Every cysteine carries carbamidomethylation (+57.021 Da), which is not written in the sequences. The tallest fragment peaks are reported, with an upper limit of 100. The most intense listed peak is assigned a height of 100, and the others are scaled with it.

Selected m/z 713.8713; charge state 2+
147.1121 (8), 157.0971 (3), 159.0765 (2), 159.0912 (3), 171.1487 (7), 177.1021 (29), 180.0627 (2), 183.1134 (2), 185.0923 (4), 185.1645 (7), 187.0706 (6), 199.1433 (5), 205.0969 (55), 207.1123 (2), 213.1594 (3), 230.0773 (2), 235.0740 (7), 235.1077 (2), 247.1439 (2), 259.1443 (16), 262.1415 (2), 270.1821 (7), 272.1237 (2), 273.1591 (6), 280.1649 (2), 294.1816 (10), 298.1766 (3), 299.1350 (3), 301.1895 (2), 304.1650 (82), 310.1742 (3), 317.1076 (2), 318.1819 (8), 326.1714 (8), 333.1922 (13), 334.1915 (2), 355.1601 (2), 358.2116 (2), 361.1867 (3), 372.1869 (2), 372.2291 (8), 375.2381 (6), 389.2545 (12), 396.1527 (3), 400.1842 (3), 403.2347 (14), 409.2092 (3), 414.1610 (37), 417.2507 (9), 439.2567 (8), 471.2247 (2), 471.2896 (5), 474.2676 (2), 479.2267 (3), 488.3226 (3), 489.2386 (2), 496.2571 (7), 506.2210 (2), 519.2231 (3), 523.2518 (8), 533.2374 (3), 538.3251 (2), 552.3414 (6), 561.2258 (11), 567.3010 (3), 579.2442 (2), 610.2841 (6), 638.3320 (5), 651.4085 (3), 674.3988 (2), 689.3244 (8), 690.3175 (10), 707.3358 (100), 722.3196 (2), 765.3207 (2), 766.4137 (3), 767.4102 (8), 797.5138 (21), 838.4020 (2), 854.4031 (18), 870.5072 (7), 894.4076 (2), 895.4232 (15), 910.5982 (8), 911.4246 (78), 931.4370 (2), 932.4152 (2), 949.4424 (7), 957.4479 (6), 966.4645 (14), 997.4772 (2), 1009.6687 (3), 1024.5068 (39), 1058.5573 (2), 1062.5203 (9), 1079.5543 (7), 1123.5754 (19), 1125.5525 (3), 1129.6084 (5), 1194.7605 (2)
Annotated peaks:
  147.1121 y1+
  294.1816 y2+
  409.2092 y3+
  523.2518 y4+
  610.2841 y5+
  707.3358 y6+
  854.4031 y7+
  911.4246 y8+
  1024.5068 y9+
  1123.5754 y10+
  205.0969 b2+
  304.1650 b3+
  403.2347 b4+
  506.2210 y4-NH3+
  689.3244 y6-H2O+
  894.4076 y8-NH3+
  177.1021 a2+
  375.2381 a4+
  157.0971 int(PS-CO)
  171.1487 int(VV-CO)
  185.0923 int(PS)
  185.1645 int(VL-CO)
  199.1433 int(VV)
  213.1594 int(VL)
  230.0773 int(ND)
  247.1439 int(FV)
  270.1821 int(VLG)
  299.1350 int(PSN)
  317.1076 int(SND)
  318.1819 int(LGF)
  414.1610 int(PSND)
  417.2507 int(VLGF)
  561.2258 int(PSNDF)
Best match: GFVVLGFPSNDFK - 0.99
Theoretical neutral mass: 1425.7293 Da
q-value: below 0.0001
Source protein: Glutathione peroxidase (B9G79_09350, A0A1Z3NDC9)
Protein positions: 67-79
Organism: Bdellovibrio bacteriovorus
Precursor neutral mass: 1425.728 Da

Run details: Recorded for this sample: organism: Bdellovibrio bacteriovorus; material: cells; extract: whole cell extract; method: Q Exactive, HCD, 120 min gradient. The enzyme used for digestion was trypsin. Fragmentation was done with HCD.